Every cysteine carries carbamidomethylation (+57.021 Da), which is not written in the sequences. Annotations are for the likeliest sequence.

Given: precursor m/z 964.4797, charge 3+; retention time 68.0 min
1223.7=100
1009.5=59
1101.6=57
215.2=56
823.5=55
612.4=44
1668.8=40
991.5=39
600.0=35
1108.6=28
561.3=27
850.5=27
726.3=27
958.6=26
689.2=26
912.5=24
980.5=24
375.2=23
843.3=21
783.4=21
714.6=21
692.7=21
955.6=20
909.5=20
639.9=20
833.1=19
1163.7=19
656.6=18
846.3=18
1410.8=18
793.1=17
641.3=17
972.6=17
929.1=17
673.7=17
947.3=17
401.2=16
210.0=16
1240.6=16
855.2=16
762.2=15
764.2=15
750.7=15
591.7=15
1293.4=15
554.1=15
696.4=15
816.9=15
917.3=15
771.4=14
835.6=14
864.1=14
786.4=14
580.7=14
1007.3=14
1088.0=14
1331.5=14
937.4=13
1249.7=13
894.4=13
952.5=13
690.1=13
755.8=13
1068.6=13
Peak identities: y2 = 215.2, y3 = 401.2, y6 = 843.3, y10 = 1223.7, y10^2 = 612.4, b3 = 375.2, b4 = 561.3, b5 = 689.2, b6 = 786.4, b7 = 972.6, b8 = 1101.6, b9^2 = 600.0, b10^2 = 656.6, b11 = 1410.8, b13 = 1668.8, y9-18 = 1108.6, b5 13C = 690.1
Hits:
  M[Oxidation]VQWKPWEPLVEEPPADQWKWPV, probability 99%
PTMs: oxidation on M1
Chemical formula: C139H195N31O35S
Calculated monoisotopic mass: 2890.4153 Da
Precursor error: +0.7 ppm
Share of listed intensity explained: 38%
Bonds covered: 13 of 22
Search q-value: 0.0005
Source protein: NADH dehydrogenase [ubiquinone] 1 alpha subcomplex subunit 5 (NDUFA5, A0A6J0UHS9)
Position in protein: 94-116
Protein's organism: Pogona vitticeps
Measured neutral mass: 2890.417 Da
Residues the ladder does not order: M1-Q3, P14-D17, Q18-K20, P22-V23

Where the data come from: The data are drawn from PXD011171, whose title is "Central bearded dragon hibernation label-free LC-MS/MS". This one is from Pogona vitticeps. The peptides result from digestion with trypsin. Instrument for these spectra: Orbitrap Fusion Lumos. MS2 resolution: low (0.5 m/z tolerance).